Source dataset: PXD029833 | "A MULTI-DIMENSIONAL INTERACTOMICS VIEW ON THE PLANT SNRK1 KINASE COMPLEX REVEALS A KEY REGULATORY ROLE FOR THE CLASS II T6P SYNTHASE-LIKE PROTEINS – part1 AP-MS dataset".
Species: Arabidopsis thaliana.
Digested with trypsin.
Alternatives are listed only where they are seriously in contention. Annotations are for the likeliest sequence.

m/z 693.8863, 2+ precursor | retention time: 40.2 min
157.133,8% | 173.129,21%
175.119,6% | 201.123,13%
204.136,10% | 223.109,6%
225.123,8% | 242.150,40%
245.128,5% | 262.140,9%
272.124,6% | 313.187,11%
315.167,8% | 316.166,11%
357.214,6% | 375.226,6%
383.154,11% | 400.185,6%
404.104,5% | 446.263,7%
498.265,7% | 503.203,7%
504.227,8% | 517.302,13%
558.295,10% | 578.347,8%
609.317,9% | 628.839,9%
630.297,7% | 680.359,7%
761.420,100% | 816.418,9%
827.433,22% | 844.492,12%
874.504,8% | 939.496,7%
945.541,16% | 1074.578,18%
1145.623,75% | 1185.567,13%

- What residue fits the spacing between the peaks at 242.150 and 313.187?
  Taking the difference yields 71.037, in agreement with alanine (A), residue mass 71.037.

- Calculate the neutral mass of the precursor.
  First m/z − 1.00728, then × 2: 1385.758 Da.

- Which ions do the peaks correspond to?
  y2 204.136; b2-NH3 225.123; b2 242.150; internal PF 245.128; internal AEA 272.124; b3 313.187; y3-H2O 315.167; internal PFA 316.166; internal QAEA 400.185; y4 446.263; y5 517.302; internal PFALE 558.295; y7 761.420; y8 874.504; y9 945.541; y10 1074.578; y11 1145.623

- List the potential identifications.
  IQAEALPFALEGK [confident, 99%]

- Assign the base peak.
  The signal at m/z 761.420 is annotated y7: the last 7 residues (PFALEGK), charge 1+.

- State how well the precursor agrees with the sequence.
  We calculate m/z 693.8850, so the error is +1.9 ppm.

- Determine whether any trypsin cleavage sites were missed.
  It has none.

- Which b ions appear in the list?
  b2 and b3.